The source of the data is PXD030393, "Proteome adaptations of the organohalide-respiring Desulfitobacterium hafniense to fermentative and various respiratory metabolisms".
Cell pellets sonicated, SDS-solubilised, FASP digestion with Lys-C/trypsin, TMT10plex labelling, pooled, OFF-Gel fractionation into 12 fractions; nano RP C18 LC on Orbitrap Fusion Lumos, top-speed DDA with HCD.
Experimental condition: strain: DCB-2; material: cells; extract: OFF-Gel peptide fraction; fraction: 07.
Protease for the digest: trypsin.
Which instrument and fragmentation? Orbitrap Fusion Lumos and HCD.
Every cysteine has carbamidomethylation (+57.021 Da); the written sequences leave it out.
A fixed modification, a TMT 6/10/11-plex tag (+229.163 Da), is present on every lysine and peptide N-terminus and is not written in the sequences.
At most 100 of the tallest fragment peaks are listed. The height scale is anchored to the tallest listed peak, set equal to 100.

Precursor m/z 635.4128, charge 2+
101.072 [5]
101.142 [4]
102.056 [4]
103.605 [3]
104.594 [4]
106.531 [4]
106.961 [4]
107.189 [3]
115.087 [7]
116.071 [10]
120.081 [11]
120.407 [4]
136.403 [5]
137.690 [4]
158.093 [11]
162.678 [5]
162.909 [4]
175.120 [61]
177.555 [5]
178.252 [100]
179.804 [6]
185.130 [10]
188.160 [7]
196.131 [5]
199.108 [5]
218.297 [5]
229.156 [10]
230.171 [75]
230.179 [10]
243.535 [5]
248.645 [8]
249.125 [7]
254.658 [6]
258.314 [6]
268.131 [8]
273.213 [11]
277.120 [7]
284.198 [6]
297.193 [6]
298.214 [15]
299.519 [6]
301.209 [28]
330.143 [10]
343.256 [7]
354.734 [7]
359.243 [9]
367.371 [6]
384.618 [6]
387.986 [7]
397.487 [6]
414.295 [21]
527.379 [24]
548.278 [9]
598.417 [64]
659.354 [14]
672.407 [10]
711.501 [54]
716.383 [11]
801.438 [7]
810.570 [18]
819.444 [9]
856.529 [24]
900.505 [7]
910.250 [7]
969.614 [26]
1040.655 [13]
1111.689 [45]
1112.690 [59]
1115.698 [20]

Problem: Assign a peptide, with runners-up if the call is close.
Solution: ALLALVIGDR [99%]

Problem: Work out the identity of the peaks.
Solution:
y1	175.120
y6	672.407
y8	856.529
y9	969.614
b1	301.209
b2	414.295
b3	527.379
b4	598.417
b5	711.501
b6	810.570
y1-NH3	158.093
y3-NH3	330.143
a1	273.213
int ALV	284.198
int LLA	298.214
cleaved tag	230.171